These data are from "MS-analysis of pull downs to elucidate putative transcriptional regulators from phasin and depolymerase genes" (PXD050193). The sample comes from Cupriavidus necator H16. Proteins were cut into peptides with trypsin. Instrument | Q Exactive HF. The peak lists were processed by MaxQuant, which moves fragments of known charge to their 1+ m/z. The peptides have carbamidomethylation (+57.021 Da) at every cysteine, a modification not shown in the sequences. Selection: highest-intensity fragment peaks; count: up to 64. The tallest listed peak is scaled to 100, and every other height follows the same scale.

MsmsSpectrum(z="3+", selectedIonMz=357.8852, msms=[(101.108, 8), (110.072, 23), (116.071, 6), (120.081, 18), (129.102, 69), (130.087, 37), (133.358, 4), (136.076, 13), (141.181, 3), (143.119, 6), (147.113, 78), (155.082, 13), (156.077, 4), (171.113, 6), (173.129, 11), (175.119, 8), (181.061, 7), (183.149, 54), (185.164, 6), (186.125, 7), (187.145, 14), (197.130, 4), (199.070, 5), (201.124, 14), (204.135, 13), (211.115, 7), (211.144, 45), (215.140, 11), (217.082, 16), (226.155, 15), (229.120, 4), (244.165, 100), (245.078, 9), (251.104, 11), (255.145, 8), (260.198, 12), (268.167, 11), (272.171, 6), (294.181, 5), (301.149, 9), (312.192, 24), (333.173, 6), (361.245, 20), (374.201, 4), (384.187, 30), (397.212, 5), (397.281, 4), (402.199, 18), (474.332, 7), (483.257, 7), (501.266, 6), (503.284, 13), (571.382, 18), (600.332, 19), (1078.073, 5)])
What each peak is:
m/z 147.11: y1 +K
m/z 260.20: y2 +L
m/z 361.25: y3 +T
m/z 474.33: y4 +I
m/z 571.38: y5 +P
m/z 186.13: b2 +KG
m/z 301.15: b3 +D
m/z 402.20: b4 +T
m/z 501.27: b5 +V
m/z 129.10: y1-H2O
m/z 130.09: y1-NH3
m/z 384.19: b4-H2O
m/z 483.26: b5-H2O
m/z 101.11: a1
m/z 294.18: internal PIT-H2O
m/z 312.19: internal PIT
Peptide matches:
1) KGDTVPITLK (confident)
Modifications: none
Calculated monoisotopic mass: 1070.6336 Da
Bonds covered: 8 of 9
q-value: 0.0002
From protein: Copper chaperone PCu(A)C (H16_A0204, Q0KF65)
Residues the ladder does not order: K1-G2